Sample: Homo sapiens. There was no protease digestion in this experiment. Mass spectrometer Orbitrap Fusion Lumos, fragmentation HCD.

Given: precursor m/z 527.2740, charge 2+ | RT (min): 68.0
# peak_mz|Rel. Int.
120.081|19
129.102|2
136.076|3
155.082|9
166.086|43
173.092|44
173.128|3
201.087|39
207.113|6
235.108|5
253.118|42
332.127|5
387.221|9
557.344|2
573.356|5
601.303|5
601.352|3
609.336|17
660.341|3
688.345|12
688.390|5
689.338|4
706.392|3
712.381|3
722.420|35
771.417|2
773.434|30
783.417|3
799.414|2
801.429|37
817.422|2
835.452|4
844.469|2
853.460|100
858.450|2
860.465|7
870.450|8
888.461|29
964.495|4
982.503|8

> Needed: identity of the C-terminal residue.
Phenylalanine (F)

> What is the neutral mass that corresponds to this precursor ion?
In daltons, 1052.533, from (m/z − 1.00728) × 2.

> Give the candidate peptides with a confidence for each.
AEMLRSISF
Confidence in the match: secure

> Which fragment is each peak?
120.081 [immonium F], 166.086 [y1], 173.092 [a2], 201.087 [b2], 235.108 [y2-H2O], 253.118 [y2], 332.127 [b3], 609.336 [y5], 688.345 [b6], 722.420 [y6], 773.434 [a7], 783.417 [b7-H2O], 801.429 [b7], 835.452 [y7-H2O], 853.460 [y7], 860.465 [a8], 870.450 [b8-H2O], 888.461 [b8], 964.495 [y8-H2O], 982.503 [y8]